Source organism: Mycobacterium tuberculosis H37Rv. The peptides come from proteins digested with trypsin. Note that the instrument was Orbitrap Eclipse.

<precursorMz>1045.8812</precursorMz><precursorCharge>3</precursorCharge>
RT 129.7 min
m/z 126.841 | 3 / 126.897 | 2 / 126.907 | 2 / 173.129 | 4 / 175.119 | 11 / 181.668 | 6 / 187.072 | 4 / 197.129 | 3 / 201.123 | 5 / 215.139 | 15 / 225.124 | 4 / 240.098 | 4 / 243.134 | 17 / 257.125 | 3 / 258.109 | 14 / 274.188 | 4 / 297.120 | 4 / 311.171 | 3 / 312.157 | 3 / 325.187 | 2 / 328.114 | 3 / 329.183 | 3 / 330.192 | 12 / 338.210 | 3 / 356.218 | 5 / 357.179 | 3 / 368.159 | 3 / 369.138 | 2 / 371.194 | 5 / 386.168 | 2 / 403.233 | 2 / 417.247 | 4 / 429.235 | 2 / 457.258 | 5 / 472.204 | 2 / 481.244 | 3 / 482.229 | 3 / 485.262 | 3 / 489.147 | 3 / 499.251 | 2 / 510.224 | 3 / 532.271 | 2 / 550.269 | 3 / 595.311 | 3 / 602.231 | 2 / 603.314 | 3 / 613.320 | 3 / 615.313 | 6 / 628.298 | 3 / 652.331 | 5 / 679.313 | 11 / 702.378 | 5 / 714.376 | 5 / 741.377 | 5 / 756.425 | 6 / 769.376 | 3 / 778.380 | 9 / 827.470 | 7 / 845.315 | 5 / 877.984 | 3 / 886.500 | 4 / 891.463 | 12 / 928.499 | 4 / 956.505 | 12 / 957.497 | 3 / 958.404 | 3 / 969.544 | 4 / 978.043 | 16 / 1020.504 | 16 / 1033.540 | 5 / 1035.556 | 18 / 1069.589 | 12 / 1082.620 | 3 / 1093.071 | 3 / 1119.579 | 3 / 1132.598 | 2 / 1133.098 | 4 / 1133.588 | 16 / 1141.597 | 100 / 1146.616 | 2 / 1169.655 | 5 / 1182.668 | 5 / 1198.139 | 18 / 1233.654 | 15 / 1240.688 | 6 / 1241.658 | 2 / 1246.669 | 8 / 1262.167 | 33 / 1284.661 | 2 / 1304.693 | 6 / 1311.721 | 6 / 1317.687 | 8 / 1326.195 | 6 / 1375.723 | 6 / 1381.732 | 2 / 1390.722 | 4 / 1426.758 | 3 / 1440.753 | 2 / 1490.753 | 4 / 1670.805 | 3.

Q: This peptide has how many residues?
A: 27 amino acid residues.

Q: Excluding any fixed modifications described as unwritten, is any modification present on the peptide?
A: Yes, report carbamidomethylation on C20.

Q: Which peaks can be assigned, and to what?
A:
internal-VT-CO: 173.129
y1: 175.119
internal-VT: 201.123
a2: 215.139
b2-H2O: 225.124
internal-EQ-H2O: 240.098
b2: 243.134
internal-QGA: 257.125
internal-EQ: 258.109
internal-PDD: 328.114
y5++: 330.192
b3-H2O: 338.210
b3: 356.218
internal-IEQ: 371.194
internal-EQGA: 386.168
y3: 417.247
internal-DVTI: 429.235
b4: 485.262
b5-H2O: 595.311
b5: 613.320
b6-H2O: 652.331
b7: 741.377
y6: 756.425
y14++: 877.984
y16++: 978.043
y17++: 1035.556
y18++: 1093.071
y19-H2O++: 1132.598
y19-H2O++ isotope: 1133.098
y19++: 1141.597
y20++: 1198.139
y21++: 1233.654
y22++: 1262.167
y23-NH3++: 1317.687
y23++: 1326.195
y24++: 1390.722

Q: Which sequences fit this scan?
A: EIIEQGAIPDDVTIQVLTQC[Carbamidomethyl]RPELIER
Chance of being right: 0.99

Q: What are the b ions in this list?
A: b2, b3, b4, b5 and b7.